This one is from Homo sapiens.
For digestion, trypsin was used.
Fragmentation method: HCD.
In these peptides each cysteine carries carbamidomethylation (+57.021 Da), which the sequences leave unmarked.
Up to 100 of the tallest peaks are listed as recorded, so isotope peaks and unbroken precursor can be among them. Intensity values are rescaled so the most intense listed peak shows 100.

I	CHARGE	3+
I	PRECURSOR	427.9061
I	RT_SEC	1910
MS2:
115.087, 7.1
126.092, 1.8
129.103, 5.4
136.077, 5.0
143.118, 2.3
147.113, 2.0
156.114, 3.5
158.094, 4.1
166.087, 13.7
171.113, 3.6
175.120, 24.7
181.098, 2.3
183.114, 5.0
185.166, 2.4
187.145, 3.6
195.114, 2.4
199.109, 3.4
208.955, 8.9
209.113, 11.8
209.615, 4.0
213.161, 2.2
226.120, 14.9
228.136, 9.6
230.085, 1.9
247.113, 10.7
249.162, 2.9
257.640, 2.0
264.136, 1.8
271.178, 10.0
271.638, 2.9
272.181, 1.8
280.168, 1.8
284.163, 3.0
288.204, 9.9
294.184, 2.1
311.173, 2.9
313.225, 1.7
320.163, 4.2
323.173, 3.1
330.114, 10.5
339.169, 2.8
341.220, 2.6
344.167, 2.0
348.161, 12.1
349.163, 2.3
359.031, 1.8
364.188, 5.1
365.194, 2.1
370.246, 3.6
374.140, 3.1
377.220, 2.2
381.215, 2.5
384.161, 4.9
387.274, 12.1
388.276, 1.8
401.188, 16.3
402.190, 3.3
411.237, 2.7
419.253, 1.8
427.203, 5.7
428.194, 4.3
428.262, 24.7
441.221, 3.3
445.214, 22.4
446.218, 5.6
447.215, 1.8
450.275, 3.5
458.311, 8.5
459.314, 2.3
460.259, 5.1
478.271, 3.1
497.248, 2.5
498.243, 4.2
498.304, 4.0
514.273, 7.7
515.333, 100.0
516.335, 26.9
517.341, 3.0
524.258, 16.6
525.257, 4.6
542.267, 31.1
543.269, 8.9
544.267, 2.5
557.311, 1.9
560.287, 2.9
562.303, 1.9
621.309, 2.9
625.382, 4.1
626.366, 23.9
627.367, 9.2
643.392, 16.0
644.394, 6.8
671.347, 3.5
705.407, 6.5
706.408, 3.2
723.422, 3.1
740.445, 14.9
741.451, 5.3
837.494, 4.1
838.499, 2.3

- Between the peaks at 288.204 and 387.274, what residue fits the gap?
  The match is valine (V): gap 99.070, residue mass 99.068.

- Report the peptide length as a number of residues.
  12 residues long.

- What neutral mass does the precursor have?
  With 1.00728 as the proton mass, (m/z − 1.00728) × 3 = 1280.696 Da.

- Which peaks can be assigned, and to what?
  {"175.120": "y1+ +R", "288.204": "y2+ +I", "387.274": "y3+ +V", "458.311": "y4+ +A", "515.333": "y5+ +G", "643.392": "y6+ +Q", "740.445": "y7+ +P", "837.494": "y8+ +P", "419.253": "y8++", "247.113": "b2+ +VM(+15.99)", "348.161": "b3+ +T", "445.214": "b4+ +P", "542.267": "b5+ +P", "158.094": "y1-NH3+", "271.178": "y2-NH3+", "370.246": "y3-NH3+", "498.304": "y5-NH3+", "626.366": "y6-NH3+", "723.422": "y7-NH3+", "183.114": "b2-CH4SO+", "284.163": "b3-CH4SO+", "381.215": "b4-CH4SO+", "478.271": "b5-CH4SO+", "524.258": "b5-H2O+", "621.309": "b6-H2O+", "320.163": "a3+", "514.273": "a5+", "143.118": "int. AV-CO", "171.113": "int. AV", "181.098": "int. TP-H2O", "185.166": "int. VI-CO", "195.114": "int. PP", "199.109": "int. TP", "213.161": "int. VI", "226.120": "int. PQ", "228.136": "int. GAV", "323.173": "int. PPQ", "341.220": "int. GAVI", "272.181": "y2-NH3+ iso1", "349.163": "b3+ iso1", "388.276": "y3+ iso1", "446.218": "b4+ iso1", "459.314": "y4+ iso1", "516.335": "y5+ iso1", "517.341": "y5+ iso2", "525.257": "b5-H2O+ iso1", "543.269": "b5+ iso1", "544.267": "b5+ iso2", "627.367": "y6-NH3+ iso1", "644.394": "y6+ iso1", "741.451": "y7+ iso1", "838.499": "y8+ iso1"}

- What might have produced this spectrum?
  VM(+15.99)TPPPQGAVIR, probability 99%

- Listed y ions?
  y1, y2, y3, y4, y5, y6, y7 and y8.

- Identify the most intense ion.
  Ion y5+ is the peak at m/z 515.333: the last 5 residues (GAVIR), charge 1+.